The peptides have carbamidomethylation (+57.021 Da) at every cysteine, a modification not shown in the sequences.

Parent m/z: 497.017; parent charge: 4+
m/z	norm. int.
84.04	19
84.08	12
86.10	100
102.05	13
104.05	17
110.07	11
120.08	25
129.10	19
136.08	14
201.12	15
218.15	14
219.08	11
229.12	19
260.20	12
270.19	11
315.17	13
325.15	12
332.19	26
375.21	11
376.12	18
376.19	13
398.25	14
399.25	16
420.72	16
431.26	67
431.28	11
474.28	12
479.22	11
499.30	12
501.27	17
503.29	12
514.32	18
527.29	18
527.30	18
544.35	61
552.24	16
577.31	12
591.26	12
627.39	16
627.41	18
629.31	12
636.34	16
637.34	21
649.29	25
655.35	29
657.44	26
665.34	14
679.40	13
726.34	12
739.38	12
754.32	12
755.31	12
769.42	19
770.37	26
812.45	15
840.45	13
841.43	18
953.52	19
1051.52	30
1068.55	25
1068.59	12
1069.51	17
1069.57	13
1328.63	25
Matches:
- RLQEQNAIDMEIIVNAK [very high, 99%]
PTMs: none | Elemental formula: C84H145N25O28S | Theoretical neutral mass: 1984.0412 Da | Explained intensity: 54% | Bonds covered: 12 of 16 | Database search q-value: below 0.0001 | Protein: UTP--glucose-1-phosphate uridylyltransferase (UGP2, Q16851) | Protein's organism: Homo sapiens
Ions assigned: imm(E-18) 84.04; imm(K-17) 84.08; imm(L/I) 86.10; imm(E) 102.05; imm(M) 104.05; y1-18 129.10; y2-17 201.12; y2 218.15; internal ID 229.12; b2 270.19; y3-17 315.17; y3 332.19; internal DME 376.12; b6-18(2+) 376.19; b3 398.25; b7(2+) 420.72; y4 431.26; a4 499.30; b4 527.29; y5 544.35; b5-18 637.34; b5 655.35; b7 840.45; b8 953.52; b9-17 1051.52; b9 1068.55; b11 1328.63

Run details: Organism: Homo sapiens. Shotgun proteome profiling of a human induced pluripotent stem cell line using a long monolithic silica C18 column without prefractionation. Replicate injections were measured to build a protein database; no experimental comparison is designed. Enzyme used for proteolysis: trypsin. These spectra were measured on TripleTOF 5600.